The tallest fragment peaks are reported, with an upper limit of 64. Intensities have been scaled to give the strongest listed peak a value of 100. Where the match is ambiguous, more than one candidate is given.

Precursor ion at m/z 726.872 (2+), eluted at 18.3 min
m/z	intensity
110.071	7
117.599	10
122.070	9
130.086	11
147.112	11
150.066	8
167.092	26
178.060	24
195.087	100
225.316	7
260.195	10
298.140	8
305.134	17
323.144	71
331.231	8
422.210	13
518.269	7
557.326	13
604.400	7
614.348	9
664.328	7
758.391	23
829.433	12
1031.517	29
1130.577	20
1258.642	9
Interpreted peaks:
- 110.071: H immonium
- 130.086: y1-17
- 147.112: y1
- 167.092: a2
- 195.087: b2
- 260.195: y2
- 305.134: b3-18
- 323.144: b3
- 331.231: y3
- 422.210: b4
- 557.326: y5
- 614.348: y6
- 758.391: y8
- 829.433: y9
- 1031.517: y11
- 1130.577: y12
- 1258.642: y13
Assignment: GHQVTTAGSGPEALK
Probability correct: 99%
Mods: none
Molecular formula: C61H101N19O22
Monoisotopic mass: 1451.7369 Da
Intensity explained: 81%
Bond coverage: 10 of 14
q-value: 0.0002
Measured neutral mass: 1451.729 Da
Stretches of unproven order: G1-H2, G8-S9, P11-E12

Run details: organism=Nitrospira moscoviensis. Sample conditions: run type: fraction series; strain: M-1; genome: NZ_CP011801.1; material: cells; medium: NOB mineral salts medium with nitrite; setting: membrane bioreactor, steady state; extract: soluble protein fraction, high pH reversed-phase fractionated; fraction: high pH fraction 2. Proteins were proteolysed with trypsin. Instrument used: Q Exactive.